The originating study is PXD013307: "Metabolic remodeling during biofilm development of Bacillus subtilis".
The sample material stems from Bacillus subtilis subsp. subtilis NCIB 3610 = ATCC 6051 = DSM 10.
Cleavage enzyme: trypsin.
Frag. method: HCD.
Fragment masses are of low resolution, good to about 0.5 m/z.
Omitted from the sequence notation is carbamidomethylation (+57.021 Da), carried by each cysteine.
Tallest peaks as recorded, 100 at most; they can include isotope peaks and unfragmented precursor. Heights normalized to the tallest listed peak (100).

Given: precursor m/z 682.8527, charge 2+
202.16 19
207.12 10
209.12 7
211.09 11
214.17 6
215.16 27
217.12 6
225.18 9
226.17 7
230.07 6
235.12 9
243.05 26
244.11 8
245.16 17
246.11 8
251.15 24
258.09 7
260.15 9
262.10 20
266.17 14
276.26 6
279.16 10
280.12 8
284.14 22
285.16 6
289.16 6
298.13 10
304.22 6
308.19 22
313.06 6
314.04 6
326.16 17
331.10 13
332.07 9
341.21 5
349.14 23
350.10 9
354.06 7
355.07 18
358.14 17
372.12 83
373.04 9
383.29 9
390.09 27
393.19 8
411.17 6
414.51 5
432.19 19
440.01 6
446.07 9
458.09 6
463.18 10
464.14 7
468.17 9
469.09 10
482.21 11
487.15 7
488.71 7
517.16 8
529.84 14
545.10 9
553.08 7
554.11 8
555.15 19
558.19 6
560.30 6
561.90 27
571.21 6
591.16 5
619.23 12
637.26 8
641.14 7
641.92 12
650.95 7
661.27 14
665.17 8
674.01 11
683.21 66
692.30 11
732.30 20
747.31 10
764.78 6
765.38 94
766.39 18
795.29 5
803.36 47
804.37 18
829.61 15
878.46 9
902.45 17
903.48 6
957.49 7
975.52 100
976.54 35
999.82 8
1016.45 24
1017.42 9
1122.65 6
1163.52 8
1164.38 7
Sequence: NSFNVAATQWVK
Posterior probability: 0.99
PTMs: none
Monoisotopic mass: 1363.6884 Da
Precursor mass error: +1.8 ppm
Intensity explained: 20%
Cleavages seen: 9 of 11
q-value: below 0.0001
From protein: Putative hydrolase YbfO (ybfO, O31455)
Taxon: Bacillus subtilis
Measured neutral mass: 1363.691 Da
Order not shown by the fragments: N1-S2, V11-K12
Ion assignments:
| m/z | ion |
|---|---|
| 246.11 | y2 +VK |
| 432.19 | y3 +W |
| 560.30 | y4 +Q |
| 661.27 | y5 +T |
| 732.30 | y6 +A |
| 803.36 | y7 +A |
| 902.45 | y8 +V |
| 1016.45 | y9 +N |
| 1163.52 | y10 +F |
| 202.16 | b2 +NS |
| 349.14 | b3 +F |
| 463.18 | b4 +N |
| 331.10 | b3-H2O |
| 446.07 | b4-NH3 |
| 545.10 | b5-NH3 |
| 674.01 | precursor-H2O(2+) |
| 804.37 | y7+i |
| 903.48 | y8+i |
| 1017.42 | y9+i |